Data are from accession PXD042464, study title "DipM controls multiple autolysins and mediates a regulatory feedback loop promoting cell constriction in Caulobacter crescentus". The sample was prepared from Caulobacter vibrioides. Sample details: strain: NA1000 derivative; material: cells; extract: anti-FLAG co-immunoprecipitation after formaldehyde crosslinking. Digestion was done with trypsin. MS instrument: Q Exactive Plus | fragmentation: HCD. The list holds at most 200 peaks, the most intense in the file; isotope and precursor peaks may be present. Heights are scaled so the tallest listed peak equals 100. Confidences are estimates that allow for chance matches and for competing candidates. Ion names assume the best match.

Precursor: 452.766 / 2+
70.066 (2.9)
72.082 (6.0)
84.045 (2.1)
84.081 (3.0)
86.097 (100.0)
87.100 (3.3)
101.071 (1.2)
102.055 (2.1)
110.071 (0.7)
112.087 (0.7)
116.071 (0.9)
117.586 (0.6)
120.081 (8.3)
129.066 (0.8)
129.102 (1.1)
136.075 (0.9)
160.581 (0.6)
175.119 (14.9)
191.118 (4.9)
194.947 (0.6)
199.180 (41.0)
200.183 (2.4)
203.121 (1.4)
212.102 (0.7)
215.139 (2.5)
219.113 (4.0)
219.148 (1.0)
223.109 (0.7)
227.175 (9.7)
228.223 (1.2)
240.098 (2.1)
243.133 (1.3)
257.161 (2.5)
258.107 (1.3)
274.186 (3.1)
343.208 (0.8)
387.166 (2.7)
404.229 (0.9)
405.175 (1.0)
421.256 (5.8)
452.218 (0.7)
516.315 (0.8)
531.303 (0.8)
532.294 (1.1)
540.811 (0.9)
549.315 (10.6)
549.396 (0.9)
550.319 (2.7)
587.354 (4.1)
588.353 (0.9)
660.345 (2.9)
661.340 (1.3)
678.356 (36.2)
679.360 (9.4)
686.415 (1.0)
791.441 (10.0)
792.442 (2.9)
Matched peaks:
ion	m/z
y1 +R	175.119
y2 +V	274.186
y3 +F	421.256
y4 +Q	549.315
y5 +E	678.356
y6 +L	791.441
b2 +LL	227.175
y2-NH3	257.161
y3-NH3	404.229
y4-H2O	531.303
y5-H2O	660.345
a2	199.180
internal-LE-CO	215.139
internal-EQ-H2O	240.098
internal-LE	243.133
internal-EQ	258.107
internal-EQF-H2O	387.166
internal-EQF	405.175
immonium V	72.082
immonium E-H2O	84.045
immonium L/I	86.097
immonium Q	101.071
immonium E	102.055
immonium R-NH3	112.087
immonium F	120.081
immonium L/I iso1	87.100
a2 iso1	200.183
y4 iso1	550.319
y5 iso1	679.360
y6 iso1	792.442
What it could be:
1. LLEQFVR 99%
Modifications: none; Matched intensity: 88%; Backbone bonds with an ion: 6 of 6; Measured neutral mass: 903.517 Da; Order not fixed by the main ion series: none